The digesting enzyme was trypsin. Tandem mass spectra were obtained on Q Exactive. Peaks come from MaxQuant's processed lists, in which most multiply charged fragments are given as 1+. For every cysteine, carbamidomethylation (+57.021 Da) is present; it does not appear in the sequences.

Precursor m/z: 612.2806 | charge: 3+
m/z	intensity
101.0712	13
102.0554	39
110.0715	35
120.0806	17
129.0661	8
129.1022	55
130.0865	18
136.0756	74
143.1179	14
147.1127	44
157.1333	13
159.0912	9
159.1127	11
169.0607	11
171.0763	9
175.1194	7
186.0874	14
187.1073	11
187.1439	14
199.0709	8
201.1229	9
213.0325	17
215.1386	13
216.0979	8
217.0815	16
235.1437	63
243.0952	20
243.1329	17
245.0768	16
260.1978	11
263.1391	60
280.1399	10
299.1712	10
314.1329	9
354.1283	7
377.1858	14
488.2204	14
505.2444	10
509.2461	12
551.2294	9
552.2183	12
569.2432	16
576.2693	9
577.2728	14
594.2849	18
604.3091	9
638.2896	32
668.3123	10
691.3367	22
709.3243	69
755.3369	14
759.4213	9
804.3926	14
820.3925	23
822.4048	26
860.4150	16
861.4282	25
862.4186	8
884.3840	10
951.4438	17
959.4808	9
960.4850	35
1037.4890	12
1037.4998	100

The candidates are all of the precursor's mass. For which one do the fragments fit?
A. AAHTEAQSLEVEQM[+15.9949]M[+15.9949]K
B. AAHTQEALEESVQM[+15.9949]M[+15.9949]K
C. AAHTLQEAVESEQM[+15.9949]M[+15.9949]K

The peptide is AAHTQEALEESVQM[+15.9949]M[+15.9949]K (B). Matched b and y fragment ions: 4 for A, 11 for B and 4 for C.

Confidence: confident
Fragment ions:
101.0712 imm Q
102.0554 imm E
110.0715 imm H
129.1022 y1-H2O
130.0865 y1-NH3
147.1127 y1
280.1399 b3
377.1858 y3-CH4SO
505.2444 y4-CH4SO
509.2461 b5
551.2294 y4-H2O
552.2183 y4-NH3
569.2432 y4
604.3091 y5-CH4SO
638.2896 b6
668.3123 y5
709.3243 b7
755.3369 y6
804.3926 b8-H2O
822.4048 b8
884.3840 y7
951.4438 b9